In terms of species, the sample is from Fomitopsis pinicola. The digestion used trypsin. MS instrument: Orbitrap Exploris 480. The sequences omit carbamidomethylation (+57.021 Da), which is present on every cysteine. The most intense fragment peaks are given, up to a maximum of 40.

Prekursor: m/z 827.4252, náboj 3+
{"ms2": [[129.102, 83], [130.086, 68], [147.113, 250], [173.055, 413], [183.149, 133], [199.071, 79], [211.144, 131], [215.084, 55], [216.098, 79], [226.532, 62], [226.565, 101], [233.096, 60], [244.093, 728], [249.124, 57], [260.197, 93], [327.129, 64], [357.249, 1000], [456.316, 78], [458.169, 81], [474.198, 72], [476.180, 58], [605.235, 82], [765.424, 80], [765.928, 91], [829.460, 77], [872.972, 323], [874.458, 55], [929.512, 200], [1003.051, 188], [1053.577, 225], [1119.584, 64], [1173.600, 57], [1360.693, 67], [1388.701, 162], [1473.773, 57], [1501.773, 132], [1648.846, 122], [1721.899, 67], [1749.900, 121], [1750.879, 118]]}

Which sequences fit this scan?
{"DGAMTFISQGARPNYQSSLVPLK": "confident, 99%"}

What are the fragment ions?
{"y3": 357.249, "b3": 244.093, "b2": 173.055, "y16(2+)": 872.972, "y1": 147.113, "y19(2+)": 1053.577, "y17(2+)": 929.512, "y18(2+)": 1003.051, "internal PL-CO": 183.149, "internal PL": 211.144, "y2": 260.197, "y14(2+) 13C": 765.928, "y1-H2O": 129.102, "b6-H2O": 605.235, "b5-H2O": 458.169, "y14(2+)": 765.424, "a3": 216.098, "y4": 456.316, "y15(2+)": 829.460, "y1-NH3": 130.086, "internal MT": 233.096, "b5": 476.180, "internal TF": 249.124, "internal MT-H2O": 215.084}

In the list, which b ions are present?
b2, b3 and b5.

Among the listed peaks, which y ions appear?
y1, y2, y3, y4, y14, y15, y16, y17, y18 and y19.

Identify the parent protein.
Catalase (DAEQUDRAFT_697473, A0A165M4S2, Daedalea quercina), residues 376 to 398; it is shared, with other genes numbering 1.